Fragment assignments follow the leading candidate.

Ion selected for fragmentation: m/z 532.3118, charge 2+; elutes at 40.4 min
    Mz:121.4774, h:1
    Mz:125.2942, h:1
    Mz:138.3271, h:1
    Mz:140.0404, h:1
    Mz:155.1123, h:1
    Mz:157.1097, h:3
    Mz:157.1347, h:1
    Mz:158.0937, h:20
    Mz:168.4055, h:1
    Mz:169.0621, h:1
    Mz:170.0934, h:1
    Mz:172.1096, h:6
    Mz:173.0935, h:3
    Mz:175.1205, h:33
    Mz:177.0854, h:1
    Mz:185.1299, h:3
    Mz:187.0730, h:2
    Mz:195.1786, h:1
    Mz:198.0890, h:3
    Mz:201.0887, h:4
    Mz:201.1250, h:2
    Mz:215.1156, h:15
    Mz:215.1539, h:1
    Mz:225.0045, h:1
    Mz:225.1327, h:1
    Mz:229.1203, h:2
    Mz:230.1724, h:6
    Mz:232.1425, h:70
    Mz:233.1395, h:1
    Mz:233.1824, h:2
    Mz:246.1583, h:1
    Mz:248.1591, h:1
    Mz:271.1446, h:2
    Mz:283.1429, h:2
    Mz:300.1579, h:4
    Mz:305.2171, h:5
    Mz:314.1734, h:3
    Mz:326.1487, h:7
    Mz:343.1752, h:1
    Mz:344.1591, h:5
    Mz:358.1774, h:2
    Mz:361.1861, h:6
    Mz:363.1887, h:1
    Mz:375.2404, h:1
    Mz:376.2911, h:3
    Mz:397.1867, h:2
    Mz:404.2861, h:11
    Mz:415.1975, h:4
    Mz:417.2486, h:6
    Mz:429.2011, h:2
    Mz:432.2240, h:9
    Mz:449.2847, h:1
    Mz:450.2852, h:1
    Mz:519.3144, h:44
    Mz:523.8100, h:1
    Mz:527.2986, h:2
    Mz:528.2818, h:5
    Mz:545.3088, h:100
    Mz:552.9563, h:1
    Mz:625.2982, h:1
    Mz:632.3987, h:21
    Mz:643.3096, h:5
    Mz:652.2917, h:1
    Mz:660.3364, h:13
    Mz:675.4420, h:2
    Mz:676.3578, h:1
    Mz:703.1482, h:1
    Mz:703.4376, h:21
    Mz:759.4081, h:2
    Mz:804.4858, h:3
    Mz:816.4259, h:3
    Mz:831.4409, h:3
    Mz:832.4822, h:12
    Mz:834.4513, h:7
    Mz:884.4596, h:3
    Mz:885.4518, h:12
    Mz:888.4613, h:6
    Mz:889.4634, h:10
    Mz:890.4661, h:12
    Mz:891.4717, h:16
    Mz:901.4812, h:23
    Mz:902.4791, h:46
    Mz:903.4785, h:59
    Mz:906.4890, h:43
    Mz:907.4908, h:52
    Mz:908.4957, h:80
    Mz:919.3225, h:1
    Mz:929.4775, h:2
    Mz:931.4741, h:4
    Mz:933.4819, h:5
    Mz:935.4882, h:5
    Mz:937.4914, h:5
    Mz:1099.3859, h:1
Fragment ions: 545.3088 = y5, 232.1425 = y2, 519.3144 = b2, 175.1205 = y1, 703.4376 = b4, 632.3987 = b3, 158.0937 = y1-NH3, 215.1156 = y2-NH3, 660.3364 = y6, 832.4822 = b5, 404.2861 = b1, 432.2240 = y4, 361.1861 = y3, 344.1591 = y3-NH3, 305.2171 = tag ion, 528.2818 = y5-NH3, 643.3096 = y6-NH3, 415.1975 = y4-NH3, 201.0887 = int AE, 300.1579 = int DIA, 376.2911 = a1, 173.0935 = int AE-CO, 157.1097 = y1-H2O, 804.4858 = a5, 185.1299 = int IA, 314.1734 = int IAE, 229.1203 = int DI, 527.2986 = y5-H2O, 675.4420 = a4, 429.2011 = int DIAE, 201.1250 = int DI-CO, 187.0730 = int EG, 157.1347 = int IA-CO, 343.1752 = y3-H2O, 169.0621 = int EG-H2O
Putative IDs:
#1 [TMTpro]-VDIAEGR (0.99)
Modified residues: a TMTpro tag on the N-terminus
Formula: C39[13C]7H79N11[15N]2O15
Precursor mass error: +9.0 ppm
Matched intensity: 48%
Bonds covered: 6 of 6
Residues whose order the peaks leave open: none

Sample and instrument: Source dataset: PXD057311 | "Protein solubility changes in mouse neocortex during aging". The sample under study is from Mus musculus. The study examines how protein solubility changes in mouse neocortex during aging, profiling the insoluble proteome (insolubilome) as a readout of proteostasis. Neocortex tissue fractions from mice of different ages were labelled with 18-plex TMT, pooled and fractionated, so every run contains all conditions. Neocortex tissue fractions run on short gels, in-gel trypsin digestion, TMT 18-plex labelling, pooling, basic pH reverse phase fractionation, nano C18 LC-MS/MS (90 min gradient) in data-dependent HCD mode on an Orbitrap. Experimental condition: run type: fraction series; material: neocortex; fraction: basic pH fraction 42. The proteins underwent trypsin digestion. Instrument = Orbitrap Exploris 480; fragmentation = HCD.